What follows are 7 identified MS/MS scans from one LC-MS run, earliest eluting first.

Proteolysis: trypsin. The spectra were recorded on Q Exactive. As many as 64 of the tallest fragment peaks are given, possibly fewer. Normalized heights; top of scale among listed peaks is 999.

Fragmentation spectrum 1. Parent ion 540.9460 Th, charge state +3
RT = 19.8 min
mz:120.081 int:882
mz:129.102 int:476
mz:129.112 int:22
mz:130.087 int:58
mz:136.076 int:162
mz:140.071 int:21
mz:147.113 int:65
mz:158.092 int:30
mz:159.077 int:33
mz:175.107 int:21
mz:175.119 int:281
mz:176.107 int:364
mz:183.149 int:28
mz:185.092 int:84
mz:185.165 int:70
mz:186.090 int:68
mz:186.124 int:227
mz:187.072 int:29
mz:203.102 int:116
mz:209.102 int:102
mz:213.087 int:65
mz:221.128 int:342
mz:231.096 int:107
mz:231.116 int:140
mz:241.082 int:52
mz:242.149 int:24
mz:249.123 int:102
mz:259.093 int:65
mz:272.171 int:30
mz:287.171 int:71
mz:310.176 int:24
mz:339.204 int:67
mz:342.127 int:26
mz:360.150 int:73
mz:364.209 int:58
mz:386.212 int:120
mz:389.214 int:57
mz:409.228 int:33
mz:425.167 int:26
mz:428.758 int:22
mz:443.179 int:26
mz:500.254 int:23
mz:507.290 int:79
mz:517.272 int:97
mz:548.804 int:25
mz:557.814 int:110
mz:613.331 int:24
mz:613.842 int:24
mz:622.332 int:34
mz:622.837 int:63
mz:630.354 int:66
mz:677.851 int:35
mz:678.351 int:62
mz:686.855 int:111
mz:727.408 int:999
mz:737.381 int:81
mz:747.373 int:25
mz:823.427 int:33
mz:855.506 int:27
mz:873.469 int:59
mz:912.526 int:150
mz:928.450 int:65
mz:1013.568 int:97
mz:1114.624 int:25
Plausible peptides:
  FTEETTGKPLQVDR [0.99]
Matched peaks:
mz:120.081 int:882 annotation:imm(F)
mz:129.102 int:476 annotation:?
mz:129.112 int:22 annotation:imm(R)
mz:130.087 int:58 annotation:?
mz:136.076 int:162 annotation:?
mz:140.071 int:21 annotation:?
mz:147.113 int:65 annotation:?
mz:158.092 int:30 annotation:y(1)-NH3+
mz:159.077 int:33 annotation:internal TG
mz:175.107 int:21 annotation:internal TT-CO
mz:175.119 int:281 annotation:y(1)+
mz:176.107 int:364 annotation:?
mz:183.149 int:28 annotation:?
mz:185.092 int:84 annotation:internal TT-H2O
mz:185.165 int:70 annotation:?
mz:186.090 int:68 annotation:?
mz:186.124 int:227 annotation:internal GK
mz:187.072 int:29 annotation:?
mz:203.102 int:116 annotation:internal TT
mz:209.102 int:102 annotation:?
mz:213.087 int:65 annotation:internal TE-H2O
mz:221.128 int:342 annotation:a(2)+
mz:231.096 int:107 annotation:internal TE
mz:231.116 int:140 annotation:?
mz:241.082 int:52 annotation:internal EE-H2O
mz:242.149 int:24 annotation:internal LQ
mz:249.123 int:102 annotation:b(2)+
mz:259.093 int:65 annotation:internal EE
mz:272.171 int:30 annotation:?
mz:287.171 int:71 annotation:internal TGK
mz:310.176 int:24 annotation:?
mz:339.204 int:67 annotation:internal PLQ
mz:342.127 int:26 annotation:?
mz:360.150 int:73 annotation:?
mz:364.209 int:58 annotation:y(6)++
mz:386.212 int:120 annotation:?
mz:389.214 int:57 annotation:y(3)+
mz:409.228 int:33 annotation:?
mz:425.167 int:26 annotation:?
mz:428.758 int:22 annotation:?
mz:443.179 int:26 annotation:?
mz:500.254 int:23 annotation:?
mz:507.290 int:79 annotation:y(9)++
mz:517.272 int:97 annotation:y(4)+
mz:548.804 int:25 annotation:y(10)-H2O++
mz:557.814 int:110 annotation:y(10)++
mz:613.331 int:24 annotation:y(5)-NH3+
mz:613.842 int:24 annotation:?
mz:622.332 int:34 annotation:y(11)++
mz:622.837 int:63 annotation:?
mz:630.354 int:66 annotation:y(5)+
mz:677.851 int:35 annotation:y(12)-H2O++
mz:678.351 int:62 annotation:?
mz:686.855 int:111 annotation:y(12)++
mz:727.408 int:999 annotation:y(6)+
mz:737.381 int:81 annotation:y(13)++
mz:747.373 int:25 annotation:?
mz:823.427 int:33 annotation:?
mz:855.506 int:27 annotation:y(7)+
mz:873.469 int:59 annotation:?
mz:912.526 int:150 annotation:y(8)+
mz:928.450 int:65 annotation:?
mz:1013.568 int:97 annotation:y(9)+
mz:1114.624 int:25 annotation:y(10)+

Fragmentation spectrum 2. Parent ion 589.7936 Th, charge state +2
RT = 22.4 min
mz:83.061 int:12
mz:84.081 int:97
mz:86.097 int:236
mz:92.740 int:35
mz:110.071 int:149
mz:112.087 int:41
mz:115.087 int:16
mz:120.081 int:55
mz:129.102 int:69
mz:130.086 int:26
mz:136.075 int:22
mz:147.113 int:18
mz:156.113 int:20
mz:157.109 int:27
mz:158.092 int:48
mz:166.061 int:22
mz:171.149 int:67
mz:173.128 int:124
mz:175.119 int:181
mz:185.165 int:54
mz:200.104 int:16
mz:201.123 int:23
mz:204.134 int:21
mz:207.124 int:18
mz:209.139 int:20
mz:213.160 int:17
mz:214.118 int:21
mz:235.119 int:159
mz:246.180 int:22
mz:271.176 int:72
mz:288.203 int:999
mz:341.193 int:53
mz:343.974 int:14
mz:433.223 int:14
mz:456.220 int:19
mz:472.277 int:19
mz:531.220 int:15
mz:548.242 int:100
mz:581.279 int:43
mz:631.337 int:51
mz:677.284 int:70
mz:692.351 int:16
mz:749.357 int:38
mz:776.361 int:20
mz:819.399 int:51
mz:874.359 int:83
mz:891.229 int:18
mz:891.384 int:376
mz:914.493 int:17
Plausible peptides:
  RFEDEVDLR [0.99]
Matched peaks:
mz:83.061 int:12 annotation:?
mz:84.081 int:97 annotation:?
mz:86.097 int:236 annotation:imm(L/I)
mz:92.740 int:35 annotation:?
mz:110.071 int:149 annotation:?
mz:112.087 int:41 annotation:imm(R-NH3)
mz:115.087 int:16 annotation:?
mz:120.081 int:55 annotation:imm(F)
mz:129.102 int:69 annotation:?
mz:130.086 int:26 annotation:?
mz:136.075 int:22 annotation:?
mz:147.113 int:18 annotation:?
mz:156.113 int:20 annotation:?
mz:157.109 int:27 annotation:y(1)-H2O+
mz:158.092 int:48 annotation:y(1)-NH3+
mz:166.061 int:22 annotation:?
mz:171.149 int:67 annotation:?
mz:173.128 int:124 annotation:?
mz:175.119 int:181 annotation:y(1)+
mz:185.165 int:54 annotation:?
mz:200.104 int:16 annotation:?
mz:201.123 int:23 annotation:?
mz:204.134 int:21 annotation:?
mz:207.124 int:18 annotation:?
mz:209.139 int:20 annotation:?
mz:213.160 int:17 annotation:?
mz:214.118 int:21 annotation:?
mz:235.119 int:159 annotation:?
mz:246.180 int:22 annotation:?
mz:271.176 int:72 annotation:y(2)-NH3+
mz:288.203 int:999 annotation:y(2)+
mz:341.193 int:53 annotation:?
mz:343.974 int:14 annotation:?
mz:433.223 int:14 annotation:b(3)+
mz:456.220 int:19 annotation:?
mz:472.277 int:19 annotation:?
mz:531.220 int:15 annotation:b(4)-NH3+
mz:548.242 int:100 annotation:b(4)+
mz:581.279 int:43 annotation:prec-NH3++
mz:631.337 int:51 annotation:y(5)+
mz:677.284 int:70 annotation:b(5)+
mz:692.351 int:16 annotation:?
mz:749.357 int:38 annotation:?
mz:776.361 int:20 annotation:b(6)+
mz:819.399 int:51 annotation:?
mz:874.359 int:83 annotation:b(7)-NH3+
mz:891.229 int:18 annotation:?
mz:891.384 int:376 annotation:b(7)+
mz:914.493 int:17 annotation:?

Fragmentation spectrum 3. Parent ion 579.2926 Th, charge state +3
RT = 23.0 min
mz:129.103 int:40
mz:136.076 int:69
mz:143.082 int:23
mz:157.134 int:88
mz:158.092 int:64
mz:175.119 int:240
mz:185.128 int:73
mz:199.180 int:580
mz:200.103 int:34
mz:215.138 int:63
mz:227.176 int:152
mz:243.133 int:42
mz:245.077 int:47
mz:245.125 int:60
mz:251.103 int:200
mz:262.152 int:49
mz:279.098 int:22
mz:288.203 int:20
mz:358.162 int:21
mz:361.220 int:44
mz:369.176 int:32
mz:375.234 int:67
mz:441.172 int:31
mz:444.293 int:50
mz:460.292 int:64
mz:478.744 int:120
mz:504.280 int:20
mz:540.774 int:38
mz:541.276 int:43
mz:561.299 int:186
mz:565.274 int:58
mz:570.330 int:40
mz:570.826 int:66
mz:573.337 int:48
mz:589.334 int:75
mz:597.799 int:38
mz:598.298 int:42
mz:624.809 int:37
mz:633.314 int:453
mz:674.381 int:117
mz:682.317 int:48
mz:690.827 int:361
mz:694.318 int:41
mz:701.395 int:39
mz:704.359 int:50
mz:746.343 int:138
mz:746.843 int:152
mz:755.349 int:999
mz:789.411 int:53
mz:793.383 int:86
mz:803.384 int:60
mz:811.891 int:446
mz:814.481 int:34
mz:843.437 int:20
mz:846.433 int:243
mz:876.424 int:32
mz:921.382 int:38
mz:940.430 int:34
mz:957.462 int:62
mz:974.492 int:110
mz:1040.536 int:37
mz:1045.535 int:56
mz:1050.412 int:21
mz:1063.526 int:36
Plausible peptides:
  ILEDANGYRDEVVSR [0.99]
Matched peaks:
mz:129.103 int:40 annotation:?
mz:136.076 int:69 annotation:imm(Y)
mz:143.082 int:23 annotation:?
mz:157.134 int:88 annotation:?
mz:158.092 int:64 annotation:y(1)-NH3+
mz:175.119 int:240 annotation:y(1)+
mz:185.128 int:73 annotation:?
mz:199.180 int:580 annotation:a(2)+
mz:200.103 int:34 annotation:?
mz:215.138 int:63 annotation:internal LE-CO
mz:227.176 int:152 annotation:b(2)+
mz:243.133 int:42 annotation:internal LE
mz:245.077 int:47 annotation:internal ED
mz:245.125 int:60 annotation:y(2)-NH3+
mz:251.103 int:200 annotation:?
mz:262.152 int:49 annotation:y(2)+
mz:279.098 int:22 annotation:?
mz:288.203 int:20 annotation:?
mz:358.162 int:21 annotation:internal LED
mz:361.220 int:44 annotation:y(3)+
mz:369.176 int:32 annotation:?
mz:375.234 int:67 annotation:?
mz:441.172 int:31 annotation:?
mz:444.293 int:50 annotation:?
mz:460.292 int:64 annotation:y(4)+
mz:478.744 int:120 annotation:?
mz:504.280 int:20 annotation:?
mz:540.774 int:38 annotation:y(9)++
mz:541.276 int:43 annotation:y(9)++ 13C
mz:561.299 int:186 annotation:?
mz:565.274 int:58 annotation:b(10)-H2O++
mz:570.330 int:40 annotation:?
mz:570.826 int:66 annotation:?
mz:573.337 int:48 annotation:?
mz:589.334 int:75 annotation:y(5)+
mz:597.799 int:38 annotation:y(10)++
mz:598.298 int:42 annotation:y(10)++ 13C
mz:624.809 int:37 annotation:y(11)-NH3++
mz:633.314 int:453 annotation:y(11)++
mz:674.381 int:117 annotation:?
mz:682.317 int:48 annotation:y(12)-NH3++
mz:690.827 int:361 annotation:y(12)++
mz:694.318 int:41 annotation:?
mz:701.395 int:39 annotation:?
mz:704.359 int:50 annotation:y(6)+
mz:746.343 int:138 annotation:y(13)-H2O++
mz:746.843 int:152 annotation:y(13)-NH3++
mz:755.349 int:999 annotation:y(13)++
mz:789.411 int:53 annotation:?
mz:793.383 int:86 annotation:?
mz:803.384 int:60 annotation:y(14)-NH3++
mz:811.891 int:446 annotation:y(14)++
mz:814.481 int:34 annotation:?
mz:843.437 int:20 annotation:y(7)-NH3+
mz:846.433 int:243 annotation:?
mz:876.424 int:32 annotation:b(8)+
mz:921.382 int:38 annotation:?
mz:940.430 int:34 annotation:?
mz:957.462 int:62 annotation:?
mz:974.492 int:110 annotation:?
mz:1040.536 int:37 annotation:?
mz:1045.535 int:56 annotation:?
mz:1050.412 int:21 annotation:?
mz:1063.526 int:36 annotation:y(9)-NH3+

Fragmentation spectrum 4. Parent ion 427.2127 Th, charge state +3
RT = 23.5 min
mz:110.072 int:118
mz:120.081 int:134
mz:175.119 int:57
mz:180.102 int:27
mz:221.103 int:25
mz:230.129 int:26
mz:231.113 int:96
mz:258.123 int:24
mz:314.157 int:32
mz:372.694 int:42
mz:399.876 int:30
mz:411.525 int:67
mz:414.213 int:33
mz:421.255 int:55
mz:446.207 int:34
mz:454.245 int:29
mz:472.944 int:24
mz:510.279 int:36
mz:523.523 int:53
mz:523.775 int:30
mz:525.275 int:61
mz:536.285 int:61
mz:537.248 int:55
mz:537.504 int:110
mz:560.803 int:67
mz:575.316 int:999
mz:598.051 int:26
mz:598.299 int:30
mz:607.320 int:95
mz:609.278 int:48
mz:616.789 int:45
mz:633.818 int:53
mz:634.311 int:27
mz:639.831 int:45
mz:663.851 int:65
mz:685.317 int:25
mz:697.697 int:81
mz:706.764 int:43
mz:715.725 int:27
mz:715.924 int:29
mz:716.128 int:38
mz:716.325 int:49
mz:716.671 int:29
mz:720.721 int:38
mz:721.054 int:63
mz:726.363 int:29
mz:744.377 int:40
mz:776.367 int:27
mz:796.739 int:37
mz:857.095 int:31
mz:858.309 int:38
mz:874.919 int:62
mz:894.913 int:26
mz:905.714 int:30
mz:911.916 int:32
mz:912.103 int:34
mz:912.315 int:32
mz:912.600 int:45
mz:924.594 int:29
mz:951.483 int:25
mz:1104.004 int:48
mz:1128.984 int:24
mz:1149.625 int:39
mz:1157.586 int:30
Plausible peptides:
  QFIM[Oxidation]HADFVR [0.99]
Matched peaks:
mz:110.072 int:118 annotation:imm(H)
mz:120.081 int:134 annotation:imm(F)
mz:175.119 int:57 annotation:y(1)+
mz:180.102 int:27 annotation:?
mz:221.103 int:25 annotation:?
mz:230.129 int:26 annotation:?
mz:231.113 int:96 annotation:?
mz:258.123 int:24 annotation:b(2)-H2O+
mz:314.157 int:32 annotation:?
mz:372.694 int:42 annotation:y(6)++
mz:399.876 int:30 annotation:?
mz:411.525 int:67 annotation:?
mz:414.213 int:33 annotation:y(7)-CH4SO++
mz:421.255 int:55 annotation:y(3)+
mz:446.207 int:34 annotation:y(7)++
mz:454.245 int:29 annotation:?
mz:472.944 int:24 annotation:?
mz:510.279 int:36 annotation:?
mz:523.523 int:53 annotation:?
mz:523.775 int:30 annotation:?
mz:525.275 int:61 annotation:?
mz:536.285 int:61 annotation:y(4)+
mz:537.248 int:55 annotation:?
mz:537.504 int:110 annotation:?
mz:560.803 int:67 annotation:?
mz:575.316 int:999 annotation:?
mz:598.051 int:26 annotation:?
mz:598.299 int:30 annotation:?
mz:607.320 int:95 annotation:y(5)+
mz:609.278 int:48 annotation:?
mz:616.789 int:45 annotation:?
mz:633.818 int:53 annotation:?
mz:634.311 int:27 annotation:?
mz:639.831 int:45 annotation:?
mz:663.851 int:65 annotation:?
mz:685.317 int:25 annotation:?
mz:697.697 int:81 annotation:?
mz:706.764 int:43 annotation:?
mz:715.725 int:27 annotation:?
mz:715.924 int:29 annotation:?
mz:716.128 int:38 annotation:?
mz:716.325 int:49 annotation:?
mz:716.671 int:29 annotation:?
mz:720.721 int:38 annotation:?
mz:721.054 int:63 annotation:?
mz:726.363 int:29 annotation:y(6)-H2O+
mz:744.377 int:40 annotation:y(6)+
mz:776.367 int:27 annotation:?
mz:796.739 int:37 annotation:?
mz:857.095 int:31 annotation:?
mz:858.309 int:38 annotation:?
mz:874.919 int:62 annotation:?
mz:894.913 int:26 annotation:?
mz:905.714 int:30 annotation:?
mz:911.916 int:32 annotation:?
mz:912.103 int:34 annotation:?
mz:912.315 int:32 annotation:?
mz:912.600 int:45 annotation:?
mz:924.594 int:29 annotation:?
mz:951.483 int:25 annotation:?
mz:1104.004 int:48 annotation:?
mz:1128.984 int:24 annotation:?
mz:1149.625 int:39 annotation:?
mz:1157.586 int:30 annotation:?

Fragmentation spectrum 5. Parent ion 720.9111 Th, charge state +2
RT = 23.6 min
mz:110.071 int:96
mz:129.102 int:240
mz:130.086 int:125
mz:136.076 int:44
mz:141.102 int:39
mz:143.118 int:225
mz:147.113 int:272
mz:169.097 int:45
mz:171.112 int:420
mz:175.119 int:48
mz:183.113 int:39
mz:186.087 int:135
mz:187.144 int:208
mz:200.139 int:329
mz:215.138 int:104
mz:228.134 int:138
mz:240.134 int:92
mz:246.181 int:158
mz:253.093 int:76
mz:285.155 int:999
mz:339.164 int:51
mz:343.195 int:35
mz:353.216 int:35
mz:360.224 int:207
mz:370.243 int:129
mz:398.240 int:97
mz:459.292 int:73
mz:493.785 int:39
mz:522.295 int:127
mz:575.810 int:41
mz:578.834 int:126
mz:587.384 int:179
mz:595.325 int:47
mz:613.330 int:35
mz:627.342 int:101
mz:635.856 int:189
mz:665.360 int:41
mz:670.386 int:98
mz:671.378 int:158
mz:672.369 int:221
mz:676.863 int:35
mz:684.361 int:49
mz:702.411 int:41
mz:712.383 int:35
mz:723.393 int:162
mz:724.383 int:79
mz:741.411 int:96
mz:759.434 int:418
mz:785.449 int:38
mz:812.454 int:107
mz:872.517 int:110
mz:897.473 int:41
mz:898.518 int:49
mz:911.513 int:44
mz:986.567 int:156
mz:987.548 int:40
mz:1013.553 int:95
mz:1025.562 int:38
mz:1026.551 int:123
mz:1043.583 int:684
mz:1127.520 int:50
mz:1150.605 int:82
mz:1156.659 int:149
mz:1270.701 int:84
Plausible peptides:
  VANLGNLGDKVNVK [0.99]
Matched peaks:
mz:110.071 int:96 annotation:?
mz:129.102 int:240 annotation:y(1)-H2O+
mz:130.086 int:125 annotation:y(1)-NH3+
mz:136.076 int:44 annotation:?
mz:141.102 int:39 annotation:?
mz:143.118 int:225 annotation:a(2)+
mz:147.113 int:272 annotation:y(1)+
mz:169.097 int:45 annotation:?
mz:171.112 int:420 annotation:b(2)+
mz:175.119 int:48 annotation:?
mz:183.113 int:39 annotation:?
mz:186.087 int:135 annotation:internal AN
mz:187.144 int:208 annotation:?
mz:200.139 int:329 annotation:internal NL-CO
mz:215.138 int:104 annotation:?
mz:228.134 int:138 annotation:internal NL
mz:240.134 int:92 annotation:?
mz:246.181 int:158 annotation:y(2)+
mz:253.093 int:76 annotation:?
mz:285.155 int:999 annotation:b(3)+
mz:339.164 int:51 annotation:?
mz:343.195 int:35 annotation:y(3)-NH3+
mz:353.216 int:35 annotation:?
mz:360.224 int:207 annotation:y(3)+
mz:370.243 int:129 annotation:a(4)+
mz:398.240 int:97 annotation:b(4)+
mz:459.292 int:73 annotation:y(4)+
mz:493.785 int:39 annotation:y(9)++
mz:522.295 int:127 annotation:y(10)++
mz:575.810 int:41 annotation:?
mz:578.834 int:126 annotation:y(11)++
mz:587.384 int:179 annotation:y(5)+
mz:595.325 int:47 annotation:?
mz:613.330 int:35 annotation:?
mz:627.342 int:101 annotation:y(12)-NH3++
mz:635.856 int:189 annotation:y(12)++
mz:665.360 int:41 annotation:b(7)-NH3+
mz:670.386 int:98 annotation:?
mz:671.378 int:158 annotation:y(13)++
mz:672.369 int:221 annotation:?
mz:676.863 int:35 annotation:?
mz:684.361 int:49 annotation:?
mz:702.411 int:41 annotation:y(6)+
mz:712.383 int:35 annotation:?
mz:723.393 int:162 annotation:?
mz:724.383 int:79 annotation:?
mz:741.411 int:96 annotation:?
mz:759.434 int:418 annotation:y(7)+
mz:785.449 int:38 annotation:?
mz:812.454 int:107 annotation:?
mz:872.517 int:110 annotation:y(8)+
mz:897.473 int:41 annotation:?
mz:898.518 int:49 annotation:?
mz:911.513 int:44 annotation:?
mz:986.567 int:156 annotation:y(9)+
mz:987.548 int:40 annotation:?
mz:1013.553 int:95 annotation:?
mz:1025.562 int:38 annotation:y(10)-H2O+
mz:1026.551 int:123 annotation:y(10)-NH3+
mz:1043.583 int:684 annotation:y(10)+
mz:1127.520 int:50 annotation:?
mz:1150.605 int:82 annotation:?
mz:1156.659 int:149 annotation:y(11)+
mz:1270.701 int:84 annotation:y(12)+

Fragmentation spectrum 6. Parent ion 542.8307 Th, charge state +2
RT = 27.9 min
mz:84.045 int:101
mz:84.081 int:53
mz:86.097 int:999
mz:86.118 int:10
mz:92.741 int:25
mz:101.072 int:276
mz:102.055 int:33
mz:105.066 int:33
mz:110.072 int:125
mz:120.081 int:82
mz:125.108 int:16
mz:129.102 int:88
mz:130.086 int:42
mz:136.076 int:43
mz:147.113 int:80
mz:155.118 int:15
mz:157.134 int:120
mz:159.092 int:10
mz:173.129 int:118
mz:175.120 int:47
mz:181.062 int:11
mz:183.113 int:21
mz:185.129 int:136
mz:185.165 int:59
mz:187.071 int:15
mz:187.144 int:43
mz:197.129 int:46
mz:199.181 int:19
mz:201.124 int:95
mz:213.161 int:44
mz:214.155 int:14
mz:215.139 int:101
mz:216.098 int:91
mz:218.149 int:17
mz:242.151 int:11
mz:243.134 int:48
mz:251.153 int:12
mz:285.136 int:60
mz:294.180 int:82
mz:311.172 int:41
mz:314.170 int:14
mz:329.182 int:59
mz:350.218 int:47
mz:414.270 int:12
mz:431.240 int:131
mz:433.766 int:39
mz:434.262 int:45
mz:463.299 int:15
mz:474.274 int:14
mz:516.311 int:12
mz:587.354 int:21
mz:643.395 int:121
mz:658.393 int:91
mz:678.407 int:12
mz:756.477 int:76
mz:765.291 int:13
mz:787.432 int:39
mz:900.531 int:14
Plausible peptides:
  LSQIVIHFK [0.99]
Matched peaks:
mz:84.045 int:101 annotation:imm(Q-NH3)
mz:84.081 int:53 annotation:imm(K-NH3)
mz:86.097 int:999 annotation:imm(L/I)
mz:86.118 int:10 annotation:?
mz:92.741 int:25 annotation:?
mz:101.072 int:276 annotation:imm(Q)
mz:102.055 int:33 annotation:?
mz:105.066 int:33 annotation:?
mz:110.072 int:125 annotation:imm(H)
mz:120.081 int:82 annotation:imm(F)
mz:125.108 int:16 annotation:?
mz:129.102 int:88 annotation:y(1)-H2O+
mz:130.086 int:42 annotation:y(1)-NH3+
mz:136.076 int:43 annotation:?
mz:147.113 int:80 annotation:y(1)+
mz:155.118 int:15 annotation:?
mz:157.134 int:120 annotation:?
mz:159.092 int:10 annotation:?
mz:173.129 int:118 annotation:a(2)+
mz:175.120 int:47 annotation:?
mz:181.062 int:11 annotation:?
mz:183.113 int:21 annotation:b(2)-H2O+
mz:185.129 int:136 annotation:?
mz:185.165 int:59 annotation:internal IV-CO
mz:187.071 int:15 annotation:?
mz:187.144 int:43 annotation:?
mz:197.129 int:46 annotation:?
mz:199.181 int:19 annotation:?
mz:201.124 int:95 annotation:b(2)+
mz:213.161 int:44 annotation:internal IV
mz:214.155 int:14 annotation:internal QI-CO
mz:215.139 int:101 annotation:?
mz:216.098 int:91 annotation:internal SQ
mz:218.149 int:17 annotation:?
mz:242.151 int:11 annotation:internal QI
mz:243.134 int:48 annotation:?
mz:251.153 int:12 annotation:?
mz:285.136 int:60 annotation:internal HF
mz:294.180 int:82 annotation:y(2)+
mz:311.172 int:41 annotation:b(3)-H2O+
mz:314.170 int:14 annotation:?
mz:329.182 int:59 annotation:b(3)+
mz:350.218 int:47 annotation:internal VIH
mz:414.270 int:12 annotation:?
mz:431.240 int:131 annotation:y(3)+
mz:433.766 int:39 annotation:?
mz:434.262 int:45 annotation:y(7)-NH3++
mz:463.299 int:15 annotation:internal IVIH
mz:474.274 int:14 annotation:?
mz:516.311 int:12 annotation:?
mz:587.354 int:21 annotation:?
mz:643.395 int:121 annotation:y(5)+
mz:658.393 int:91 annotation:?
mz:678.407 int:12 annotation:?
mz:756.477 int:76 annotation:y(6)+
mz:765.291 int:13 annotation:?
mz:787.432 int:39 annotation:?
mz:900.531 int:14 annotation:?

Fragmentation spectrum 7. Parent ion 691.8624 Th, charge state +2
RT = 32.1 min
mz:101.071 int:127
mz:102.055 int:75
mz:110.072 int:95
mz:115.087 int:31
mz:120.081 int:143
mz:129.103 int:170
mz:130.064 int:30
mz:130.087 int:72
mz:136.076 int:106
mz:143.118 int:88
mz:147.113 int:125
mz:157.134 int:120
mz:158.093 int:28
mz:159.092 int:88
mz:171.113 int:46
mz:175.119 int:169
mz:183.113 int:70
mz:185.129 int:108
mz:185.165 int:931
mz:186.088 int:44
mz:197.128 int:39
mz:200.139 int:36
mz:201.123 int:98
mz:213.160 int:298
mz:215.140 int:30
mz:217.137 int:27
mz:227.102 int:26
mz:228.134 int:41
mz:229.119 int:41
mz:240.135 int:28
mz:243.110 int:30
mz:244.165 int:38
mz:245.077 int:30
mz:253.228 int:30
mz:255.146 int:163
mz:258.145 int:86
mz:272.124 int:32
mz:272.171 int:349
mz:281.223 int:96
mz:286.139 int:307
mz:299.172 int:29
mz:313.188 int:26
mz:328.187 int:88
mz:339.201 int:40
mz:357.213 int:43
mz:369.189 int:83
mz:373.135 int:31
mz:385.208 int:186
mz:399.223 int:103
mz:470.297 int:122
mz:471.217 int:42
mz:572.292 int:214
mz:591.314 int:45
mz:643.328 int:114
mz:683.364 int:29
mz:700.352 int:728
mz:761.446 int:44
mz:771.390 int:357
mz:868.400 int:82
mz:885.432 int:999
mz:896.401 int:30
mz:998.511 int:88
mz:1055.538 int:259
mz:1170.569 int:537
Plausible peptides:
  LVDGINAGAWNPR [0.99]
Matched peaks:
mz:101.071 int:127 annotation:?
mz:102.055 int:75 annotation:?
mz:110.072 int:95 annotation:?
mz:115.087 int:31 annotation:?
mz:120.081 int:143 annotation:?
mz:129.103 int:170 annotation:?
mz:130.064 int:30 annotation:?
mz:130.087 int:72 annotation:?
mz:136.076 int:106 annotation:?
mz:143.118 int:88 annotation:internal GI-CO
mz:147.113 int:125 annotation:?
mz:157.134 int:120 annotation:?
mz:158.093 int:28 annotation:y(1)-NH3+
mz:159.092 int:88 annotation:imm(W)
mz:171.113 int:46 annotation:internal GI
mz:175.119 int:169 annotation:y(1)+
mz:183.113 int:70 annotation:?
mz:185.129 int:108 annotation:?
mz:185.165 int:931 annotation:a(2)+
mz:186.088 int:44 annotation:internal NA
mz:197.128 int:39 annotation:?
mz:200.139 int:36 annotation:internal IN-CO
mz:201.123 int:98 annotation:?
mz:213.160 int:298 annotation:b(2)+
mz:215.140 int:30 annotation:?
mz:217.137 int:27 annotation:?
mz:227.102 int:26 annotation:?
mz:228.134 int:41 annotation:internal IN
mz:229.119 int:41 annotation:?
mz:240.135 int:28 annotation:?
mz:243.110 int:30 annotation:internal NAG
mz:244.165 int:38 annotation:?
mz:245.077 int:30 annotation:?
mz:253.228 int:30 annotation:?
mz:255.146 int:163 annotation:y(2)-NH3+
mz:258.145 int:86 annotation:?
mz:272.124 int:32 annotation:internal VDG
mz:272.171 int:349 annotation:y(2)+
mz:281.223 int:96 annotation:?
mz:286.139 int:307 annotation:internal DGI
mz:299.172 int:29 annotation:internal INA
mz:313.188 int:26 annotation:?
mz:328.187 int:88 annotation:b(3)+
mz:339.201 int:40 annotation:?
mz:357.213 int:43 annotation:a(4)+
mz:369.189 int:83 annotation:y(3)-NH3+
mz:373.135 int:31 annotation:?
mz:385.208 int:186 annotation:b(4)+
mz:399.223 int:103 annotation:?
mz:470.297 int:122 annotation:?
mz:471.217 int:42 annotation:?
mz:572.292 int:214 annotation:y(4)+
mz:591.314 int:45 annotation:?
mz:643.328 int:114 annotation:y(5)+
mz:683.364 int:29 annotation:?
mz:700.352 int:728 annotation:y(6)+
mz:761.446 int:44 annotation:?
mz:771.390 int:357 annotation:y(7)+
mz:868.400 int:82 annotation:y(8)-NH3+
mz:885.432 int:999 annotation:y(8)+
mz:896.401 int:30 annotation:?
mz:998.511 int:88 annotation:y(9)+
mz:1055.538 int:259 annotation:y(10)+
mz:1170.569 int:537 annotation:y(11)+